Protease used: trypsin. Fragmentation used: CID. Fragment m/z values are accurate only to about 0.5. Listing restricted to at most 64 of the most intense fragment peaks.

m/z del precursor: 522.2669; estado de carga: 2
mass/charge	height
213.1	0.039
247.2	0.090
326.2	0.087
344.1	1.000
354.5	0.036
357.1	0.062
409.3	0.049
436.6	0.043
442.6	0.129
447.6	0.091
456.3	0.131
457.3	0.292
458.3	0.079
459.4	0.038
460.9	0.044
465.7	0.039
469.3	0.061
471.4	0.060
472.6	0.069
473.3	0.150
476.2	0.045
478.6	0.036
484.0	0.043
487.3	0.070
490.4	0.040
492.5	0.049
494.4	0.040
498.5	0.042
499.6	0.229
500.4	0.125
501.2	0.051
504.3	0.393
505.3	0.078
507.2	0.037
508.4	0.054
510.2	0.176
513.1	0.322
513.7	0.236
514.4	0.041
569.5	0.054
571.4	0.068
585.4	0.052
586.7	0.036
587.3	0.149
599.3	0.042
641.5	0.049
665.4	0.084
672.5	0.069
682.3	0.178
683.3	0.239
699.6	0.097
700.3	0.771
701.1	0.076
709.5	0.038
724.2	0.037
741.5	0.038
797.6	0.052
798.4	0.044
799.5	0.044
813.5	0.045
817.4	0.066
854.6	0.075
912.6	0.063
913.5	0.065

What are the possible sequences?
TEIENLPDL - 99%

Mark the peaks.
247.2 y2 +DL, 457.3 y4 +LP, 700.3 y6 +EN, 813.5 y7 +I, 473.3 b4, 587.3 b5 +N, 213.1 b2-H2O, 326.2 b3-H2O or y3-H2O, 344.1 y3 or b3, 682.3 b6-H2O or y6-H2O, 683.3 b6-NH3 or y6-NH3, 513.1 p-H2O^2, 458.3 y4 13C

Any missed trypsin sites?
Count: 0.

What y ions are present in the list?
y2, y4, y6 and y7.